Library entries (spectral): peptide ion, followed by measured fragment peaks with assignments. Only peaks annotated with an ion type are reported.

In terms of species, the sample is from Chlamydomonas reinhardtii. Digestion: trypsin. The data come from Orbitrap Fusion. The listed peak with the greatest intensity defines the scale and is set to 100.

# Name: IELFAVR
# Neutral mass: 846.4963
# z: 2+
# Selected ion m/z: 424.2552
'120.0807','3' <immonium F>
'158.0923','6' <y1-NH3>
'175.1187','21' <y1>
'215.1388','56' <a2>
'233.1645','5' <internal LF-CO>
'243.1336','36' <b2>
'246.6500','2' <y4++>
'257.1603','7' <y2-NH3>
'261.1593','5' <internal LF>
'274.1871','4' <y2>
'328.1972','5' <y3-NH3>
'332.1961','4' <internal LFA>
'345.2242','16' <y3>
'356.2171','3' <b3>
'372.1916','3' <internal ELF-H2O>
'390.2019','2' <internal ELF>
'475.2651','3' <y4-NH3>
'492.2927','40' <y4>
'605.3765','100' <y5>
'716.4076','5' <y6-H2O>
'734.4193','54' <y6>
Estimated confidence: 0.99

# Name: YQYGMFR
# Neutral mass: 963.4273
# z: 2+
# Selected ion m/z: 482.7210
'120.0806','12' <immonium F>
'136.0758','96' <immonium Y>
'175.1188','7' <y1>
'275.1022','13' <b2-NH3>
'292.1287','25' <b2>
'305.1605','9' <y2-NH3>
'322.1869','10' <y2>
'510.2489','32' <y4>
'656.2856','5' <y5-NH3>
'673.3126','100' <y5>
'784.3427','22' <y6-NH3>
'801.3713','14' <y6>
Estimated confidence: 0.99

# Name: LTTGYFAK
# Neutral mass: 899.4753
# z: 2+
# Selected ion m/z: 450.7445
'120.0807','36' <immonium F>
'129.1022','15' <y1-H2O>
'130.0861','7' <y1-NH3>
'136.0756','27' <immonium Y>
'147.1127','20' <y1>
'187.1439','57' <a2>
'197.1282','10' <b2-H2O>
'215.1387','29' <b2>
'218.1497','21' <y2>
'298.1757','6' <b3-H2O>
'322.1392','23' <internal TGY>
'365.2175','25' <y3>
'368.1597','11' <internal GYF>
'423.1866','4' <internal TTGY>
'439.1975','5' <internal GYFA>
'441.7390','5' <p-H2O++>
'528.2809','13' <y4>
'585.3026','26' <y5>
'686.3501','100' <y6>
'769.3893','6' <y7-H2O>
'787.3986','49' <y7>
Estimated confidence: 0.99